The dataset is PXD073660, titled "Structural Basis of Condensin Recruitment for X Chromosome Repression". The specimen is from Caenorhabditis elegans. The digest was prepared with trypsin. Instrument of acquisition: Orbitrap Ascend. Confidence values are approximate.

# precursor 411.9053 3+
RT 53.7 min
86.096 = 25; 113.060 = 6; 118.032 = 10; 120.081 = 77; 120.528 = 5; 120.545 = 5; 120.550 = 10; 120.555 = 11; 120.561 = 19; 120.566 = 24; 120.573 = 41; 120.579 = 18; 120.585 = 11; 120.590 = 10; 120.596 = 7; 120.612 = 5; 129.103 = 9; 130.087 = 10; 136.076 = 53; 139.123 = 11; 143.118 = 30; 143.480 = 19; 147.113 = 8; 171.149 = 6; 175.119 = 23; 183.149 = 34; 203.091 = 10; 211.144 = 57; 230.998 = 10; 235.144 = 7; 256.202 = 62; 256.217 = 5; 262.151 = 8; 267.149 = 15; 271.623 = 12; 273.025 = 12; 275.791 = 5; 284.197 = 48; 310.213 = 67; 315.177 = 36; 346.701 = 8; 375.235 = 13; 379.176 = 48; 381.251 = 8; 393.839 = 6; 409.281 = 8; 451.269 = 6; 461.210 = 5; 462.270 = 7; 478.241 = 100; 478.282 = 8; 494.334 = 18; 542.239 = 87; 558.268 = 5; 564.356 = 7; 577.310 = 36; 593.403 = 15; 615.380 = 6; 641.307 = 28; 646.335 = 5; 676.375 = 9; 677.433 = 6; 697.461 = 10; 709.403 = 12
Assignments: 86.096 immonium L/I; 136.076 immonium Y; 143.118 a1+; 175.119 y1+; 256.202 a2+; 271.623 y4++; 284.197 b2+; 310.213 internal PIV; 315.177 y3-CH4SO+; 379.176 y3+; 381.251 b3+; 409.281 internal PIVV; 478.241 y4-CH4SO+; 494.334 b4+; 542.239 y4+; 577.310 y5-CH4SO+; 593.403 b5+; 641.307 y5+; 676.375 y6-CH4SO+
Proposed peptide: (cam)-LLPIVVYGM(ox)R
Est. probability: 0.60
Precursor neutral mass: 1232.694 Da